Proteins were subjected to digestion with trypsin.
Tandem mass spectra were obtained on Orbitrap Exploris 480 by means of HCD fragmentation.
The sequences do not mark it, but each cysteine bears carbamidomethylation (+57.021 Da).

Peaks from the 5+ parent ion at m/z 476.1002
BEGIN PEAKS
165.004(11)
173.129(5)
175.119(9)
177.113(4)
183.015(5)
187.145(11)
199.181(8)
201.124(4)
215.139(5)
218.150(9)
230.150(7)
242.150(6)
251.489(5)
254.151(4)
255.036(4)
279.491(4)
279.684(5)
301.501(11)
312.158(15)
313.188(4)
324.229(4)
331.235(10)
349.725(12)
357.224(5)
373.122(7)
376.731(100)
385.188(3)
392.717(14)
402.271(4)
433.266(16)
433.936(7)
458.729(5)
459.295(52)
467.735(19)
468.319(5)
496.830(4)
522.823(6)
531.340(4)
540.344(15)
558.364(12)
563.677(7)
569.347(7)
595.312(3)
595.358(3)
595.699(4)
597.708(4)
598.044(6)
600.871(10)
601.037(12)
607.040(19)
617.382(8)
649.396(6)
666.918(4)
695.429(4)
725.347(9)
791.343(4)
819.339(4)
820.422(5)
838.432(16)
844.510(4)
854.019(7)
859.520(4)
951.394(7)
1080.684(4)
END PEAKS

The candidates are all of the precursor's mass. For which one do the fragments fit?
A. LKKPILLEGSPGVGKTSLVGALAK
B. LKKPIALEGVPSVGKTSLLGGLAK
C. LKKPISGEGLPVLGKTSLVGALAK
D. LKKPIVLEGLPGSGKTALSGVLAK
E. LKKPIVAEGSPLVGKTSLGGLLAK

Candidate A. Series b and y, matched ions: 20 for A, 12 for B, 14 for C, 7 for D and 12 for E.

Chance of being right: 99%
Peak annotations:
- 201.124: y2-NH3+
- 218.150: y2+
- 230.150: y5++
- 242.150: internal-GAL
- 254.151: internal-PGV
- 279.684: y6++
- 313.188: internal-GALA
- 324.229: internal-PIL
- 331.235: y3+
- 402.271: y4+
- 433.266: y14+++
- 459.295: y5+
- 468.319: b8++
- 496.830: b9++
- 522.823: y11++
- 531.340: b10-H2O++
- 540.344: b10++
- 558.364: y6+
- 569.347: b17+++
- 600.871: y13++
- 607.040: b18+++
- 617.382: b12++
- 649.396: y14++
- 666.918: b13++
- 695.429: b14++
- 844.510: b17-H2O++
- 859.520: y9+